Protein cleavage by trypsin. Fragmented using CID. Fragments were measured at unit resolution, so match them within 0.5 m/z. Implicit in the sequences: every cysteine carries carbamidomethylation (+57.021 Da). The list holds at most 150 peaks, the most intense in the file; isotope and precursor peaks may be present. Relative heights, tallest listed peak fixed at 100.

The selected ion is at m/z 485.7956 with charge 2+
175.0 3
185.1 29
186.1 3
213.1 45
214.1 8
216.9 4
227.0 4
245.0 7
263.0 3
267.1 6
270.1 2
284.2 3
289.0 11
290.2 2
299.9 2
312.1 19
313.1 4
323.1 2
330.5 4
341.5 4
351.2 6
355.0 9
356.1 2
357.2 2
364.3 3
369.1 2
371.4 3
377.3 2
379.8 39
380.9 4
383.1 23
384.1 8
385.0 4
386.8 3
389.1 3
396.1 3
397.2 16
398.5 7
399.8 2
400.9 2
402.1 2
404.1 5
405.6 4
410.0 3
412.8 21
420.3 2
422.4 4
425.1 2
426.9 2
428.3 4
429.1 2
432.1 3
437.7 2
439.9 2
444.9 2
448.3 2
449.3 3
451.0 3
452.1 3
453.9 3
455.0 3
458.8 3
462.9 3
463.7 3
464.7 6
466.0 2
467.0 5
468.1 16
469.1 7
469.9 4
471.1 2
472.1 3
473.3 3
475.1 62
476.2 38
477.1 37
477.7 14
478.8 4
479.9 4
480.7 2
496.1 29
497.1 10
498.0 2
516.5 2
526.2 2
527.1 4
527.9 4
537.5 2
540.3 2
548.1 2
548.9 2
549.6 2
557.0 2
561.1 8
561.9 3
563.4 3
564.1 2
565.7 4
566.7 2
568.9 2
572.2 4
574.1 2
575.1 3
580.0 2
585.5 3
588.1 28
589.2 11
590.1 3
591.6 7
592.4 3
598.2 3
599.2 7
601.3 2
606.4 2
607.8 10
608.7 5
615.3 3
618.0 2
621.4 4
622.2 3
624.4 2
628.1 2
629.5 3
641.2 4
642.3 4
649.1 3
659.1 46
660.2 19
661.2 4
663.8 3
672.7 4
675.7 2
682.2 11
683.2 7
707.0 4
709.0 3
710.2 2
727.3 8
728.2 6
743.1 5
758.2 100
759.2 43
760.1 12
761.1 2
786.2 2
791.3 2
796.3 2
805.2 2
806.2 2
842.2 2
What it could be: {"LVVALWNR": "99%"}
Chemical formula: C46H75N13O10 | Precursor mass error: +0.7 ppm | Explained intensity: 49% | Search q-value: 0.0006 | Residues the ladder does not order: L1-V2
Interpreted peaks:
mz,ion
758.2,y6
475.1,y3
659.1,y5
213.1,b2
759.2,y6 isotope
379.8,y6++
496.1,b5
185.1,a2
588.1,y4
383.1,b4
312.1,b3
660.2,y5 isotope
682.2,b6
589.2,y4 isotope
289.0,y2
497.1,b5 isotope
355.0,a4
384.1,b4 isotope
175.0,y1
796.3,b7